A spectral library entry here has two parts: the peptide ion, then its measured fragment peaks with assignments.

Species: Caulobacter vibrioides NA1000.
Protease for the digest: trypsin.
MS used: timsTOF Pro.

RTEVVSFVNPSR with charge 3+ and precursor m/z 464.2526
300.083 54
310.616 75
341.186 46
341.198 44 y3-H2O
342.178 177 y3-NH3
343.160 50
359.203 628 y3
370.172 46 b3-NH3
383.812 48
387.199 299 b3
387.273 41
391.771 43
394.166 42
418.706 43
424.700 70
433.701 157
434.720 42
442.711 58
456.243 43
458.271 197 a4
460.247 53
469.239 47 b4-NH3
473.247 746 y4
484.318 72
486.266 493 b4
501.317 236
508.292 75
512.284 70
531.288 42
555.286 108 y5-NH3
555.361 169
557.341 259 a5
572.317 662 y5
578.295 67
583.288 71
585.337 400 b5
614.397 228
620.323 48
628.378 69
644.370 116 a6
645.388 74
654.357 621 b6-H2O
670.388 580
672.366 645 b6
712.396 43
715.404 50
716.411 50
719.386 99 y6
728.374 212
728.398 42
729.423 297
788.399 79 y7-H2O
791.444 485 a7
797.432 43
801.426 44 b7-H2O
802.419 61 b7-NH3
806.417 521 y7
816.471 44
819.435 999 b7
833.457 92
890.506 119 a8
910.431 288
918.501 109 b8
928.446 105
How sure: confident

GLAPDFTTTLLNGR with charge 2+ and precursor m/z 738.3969
213.084 39
242.145 57
288.205 53
316.113 31
328.111 31
360.150 46
402.234 75
403.202 65
417.211 31
419.150 28
429.178 29
436.227 32 b5-H2O
443.190 37
457.233 28
459.265 55 y4
512.291 28
529.292 28
544.242 35
546.301 28
572.350 164 y5
575.307 28
580.301 59
583.188 39
599.814 62
601.298 47 b6
603.308 36
608.804 33
609.314 268 y11-NH3^2
617.823 781 y11^2
647.517 32
653.344 229 y12^2
655.297 39
673.358 53
673.397 254 y6
702.356 37 b7
720.340 30
728.857 39
729.890 47 p-NH3^2
740.470 174
768.343 29
774.443 223 y7
776.386 42
804.396 42
850.070 85
855.502 51
862.102 29
875.495 151 y8
876.458 29
876.494 161 y8 iso1
897.398 46
904.434 70 b9
911.112 67
1022.562 97 y9
1027.540 119
1045.448 29
1056.397 30
1137.575 53 y10
1137.610 56
1234.644 288 y11
1235.647 999
1237.418 62
1248.646 39
1305.682 491 y12
1475.787 194 p
How sure: confident

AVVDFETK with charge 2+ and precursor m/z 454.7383
235.108 31
239.146 28
248.163 117 y2
249.123 21
256.165 18
263.107 34
274.653 24
277.115 19
281.054 17
359.179 44
359.191 133 y3-H2O
359.654 31
360.173 28 y3-NH3
362.170 117 int. VDF
371.961 35
377.205 23 y3
378.214 21
392.146 46 int. DFE
396.188 19
397.181 24
400.216 22
400.657 20
417.175 23
419.202 34
427.183 18
445.189 28
446.211 24
446.225 26 p-NH3^2
446.740 19
449.193 26
456.732 22
457.171 34
459.236 22
462.244 21
464.211 20
471.231 20
474.243 31
480.245 21
488.252 17
491.215 87 int. VDFE
494.158 21
506.263 50 y4-H2O
516.241 21
524.248 23
524.269 385 y4
524.331 22
525.191 66
548.248 30
574.214 23
574.248 18
574.278 23
592.260 120
639.297 503 y5
651.314 20
667.378 17
694.387 26
697.352 21
703.336 23
720.349 56 y6-H2O
738.364 999 y6
748.355 19
750.370 19
782.364 19
837.445 57 y7
How sure: confident

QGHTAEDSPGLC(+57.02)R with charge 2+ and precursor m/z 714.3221
323.144 23 b3
335.147 13 y2
409.171 10
424.189 20 b4
459.012 10
473.030 10
473.674 14
477.225 19 b5-H2O
483.707 15
496.640 15
505.241 13
505.262 14 y4
549.310 11
587.230 18
602.308 11 y5
604.308 14
612.766 22 y11-H2O^2
624.271 35 b6
670.298 11
672.305 11 y6-NH3
683.829 12
689.343 55 y6
693.799 12
696.803 40
716.826 16
739.292 14 b7
841.414 19
1004.441 12 y9
1105.491 34 y10
1105.523 12
1107.473 16
1242.556 109 y11
1393.602 52
1409.611 581
1427.634 999 p
How sure: confident